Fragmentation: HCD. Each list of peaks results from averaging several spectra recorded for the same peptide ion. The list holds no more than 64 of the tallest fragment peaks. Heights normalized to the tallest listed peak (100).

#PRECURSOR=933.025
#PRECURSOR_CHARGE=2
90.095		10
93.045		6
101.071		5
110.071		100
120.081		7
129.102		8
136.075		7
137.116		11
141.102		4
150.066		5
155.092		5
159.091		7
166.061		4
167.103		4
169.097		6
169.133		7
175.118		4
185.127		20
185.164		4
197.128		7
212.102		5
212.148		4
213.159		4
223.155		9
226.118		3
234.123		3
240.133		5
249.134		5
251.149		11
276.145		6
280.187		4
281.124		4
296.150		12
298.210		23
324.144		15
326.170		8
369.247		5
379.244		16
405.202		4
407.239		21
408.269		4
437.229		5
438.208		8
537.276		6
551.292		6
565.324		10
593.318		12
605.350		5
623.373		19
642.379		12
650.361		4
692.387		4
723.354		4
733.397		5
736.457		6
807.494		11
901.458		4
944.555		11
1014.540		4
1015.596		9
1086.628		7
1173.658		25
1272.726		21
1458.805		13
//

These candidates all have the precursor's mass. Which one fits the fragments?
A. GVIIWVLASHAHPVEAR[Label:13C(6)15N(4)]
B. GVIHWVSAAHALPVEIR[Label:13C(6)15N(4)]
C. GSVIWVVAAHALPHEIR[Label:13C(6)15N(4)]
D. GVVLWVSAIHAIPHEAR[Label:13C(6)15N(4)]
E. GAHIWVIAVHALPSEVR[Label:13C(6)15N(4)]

B.

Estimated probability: 99%
Peak identities: 185.127 [y1], 298.210 [y2], 623.373 [y5], 736.457 [y6], 807.494 [y7], 944.555 [y8], 1015.596 [y9], 1086.628 [y10], 1173.658 [y11], 1272.726 [y12], 1458.805 [y13], 407.239 [b4], 593.318 [b5], 692.387 [b6], 129.102 [a2], 379.244 [a4], 565.324 [a5], 169.133 [internal-PV-CO], 185.164 [internal-VI-CO], 197.128 [internal-PV], 213.159 [internal-VI], 223.155 [internal-IH-CO], 251.149 [internal-IH], 296.150 [internal-HW-CO], 324.144 [internal-HW], 326.170 [internal-PVE], 437.229 [internal-IHW], 110.071 [imm H], 159.091 [imm W]